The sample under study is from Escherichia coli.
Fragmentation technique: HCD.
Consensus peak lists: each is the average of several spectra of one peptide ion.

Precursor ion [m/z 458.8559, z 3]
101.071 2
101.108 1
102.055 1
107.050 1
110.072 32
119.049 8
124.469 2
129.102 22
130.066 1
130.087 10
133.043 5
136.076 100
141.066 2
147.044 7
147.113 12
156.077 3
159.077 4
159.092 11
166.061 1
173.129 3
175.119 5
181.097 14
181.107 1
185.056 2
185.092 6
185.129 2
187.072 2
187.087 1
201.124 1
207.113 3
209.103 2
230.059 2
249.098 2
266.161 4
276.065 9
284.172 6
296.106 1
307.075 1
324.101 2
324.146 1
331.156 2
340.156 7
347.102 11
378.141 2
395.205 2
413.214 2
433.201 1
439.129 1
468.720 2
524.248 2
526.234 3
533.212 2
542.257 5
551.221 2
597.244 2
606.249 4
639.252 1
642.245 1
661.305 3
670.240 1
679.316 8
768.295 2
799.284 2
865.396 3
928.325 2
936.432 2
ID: YC(+57.02)DAWHEEHK
Assignment confidence: very strong, 99%
Lower-ranked matches: none in contention
Matched intensity: 76%
Backbone bonds with an ion: 9 of 9
Residues the ladder does not order: none
Explained peaks: 101.108 [imm K] | 102.055 [imm E] | 110.072 [imm H] | 129.102 [y1-H2O] | 130.087 [y1-NH3] | 133.043 [imm C(cam)] | 136.076 [imm Y] | 147.113 [y1] | 159.077 [internal DA-CO] | 159.092 [imm W] | 187.072 [internal DA] | 207.113 [y3++] | 266.161 [y2-H2O] | 276.065 [internal C(+57.02)D] | 284.172 [y2] | 296.106 [a2] | 324.101 [b2] | 324.146 [internal WH] | 331.156 [y5-H2O++] | 347.102 [internal C(+57.02)DA] | 395.205 [y3-H2O] | 413.214 [y3] | 433.201 [y6++] | 439.129 [b3] | 468.720 [y7++] | 524.248 [y4-H2O] | 526.234 [y8++] | 533.212 [internal HEEH] | 542.257 [y4] | 597.244 [y9-H2O++] | 606.249 [y9++] | 661.305 [y5-H2O] | 679.316 [y5] | 865.396 [y6] | 936.432 [y7]